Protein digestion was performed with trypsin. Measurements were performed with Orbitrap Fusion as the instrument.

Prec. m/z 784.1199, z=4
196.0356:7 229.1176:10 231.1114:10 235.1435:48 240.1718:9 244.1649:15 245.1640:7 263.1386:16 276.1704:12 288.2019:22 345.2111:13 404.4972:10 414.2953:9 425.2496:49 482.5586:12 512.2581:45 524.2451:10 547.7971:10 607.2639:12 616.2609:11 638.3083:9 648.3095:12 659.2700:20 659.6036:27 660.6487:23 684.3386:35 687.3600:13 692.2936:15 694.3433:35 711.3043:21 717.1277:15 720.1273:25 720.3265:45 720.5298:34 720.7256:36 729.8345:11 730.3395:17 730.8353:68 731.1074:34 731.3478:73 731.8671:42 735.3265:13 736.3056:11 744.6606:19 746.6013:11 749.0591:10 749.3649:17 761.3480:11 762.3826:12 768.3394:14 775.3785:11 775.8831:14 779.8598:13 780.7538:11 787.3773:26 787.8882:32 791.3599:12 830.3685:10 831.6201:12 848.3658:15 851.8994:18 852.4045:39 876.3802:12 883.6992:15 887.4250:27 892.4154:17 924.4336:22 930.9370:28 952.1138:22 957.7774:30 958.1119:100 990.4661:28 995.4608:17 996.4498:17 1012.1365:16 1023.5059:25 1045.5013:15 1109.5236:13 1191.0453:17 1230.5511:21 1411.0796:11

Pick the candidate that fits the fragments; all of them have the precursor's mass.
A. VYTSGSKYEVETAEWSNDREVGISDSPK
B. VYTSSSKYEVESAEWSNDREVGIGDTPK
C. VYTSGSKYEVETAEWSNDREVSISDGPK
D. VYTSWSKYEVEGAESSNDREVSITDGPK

B. Ion types: b and y; matched: 5 for A, 16 for B, 5 for C and 8 for D.

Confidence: 0.99
What each peak is: a2 at 235.1435, y2 at 244.1649, b2 at 263.1386, y3 at 345.2111, b6-H2O at 607.2639, y7 at 687.3600, y13 2+ at 694.3433, p-NH3 4+ at 779.8598, y14 2+ at 787.3773, y15 2+ at 851.8994, y16 2+ at 887.4250, y17 2+ at 930.9370, y26 3+ at 957.7774, y26 3+ isotope at 958.1119, y18 2+ at 995.4608, b27 3+ at 996.4498, y27 3+ at 1012.1365, b9 at 1045.5013, y20 2+ at 1109.5236, y21 2+ at 1191.0453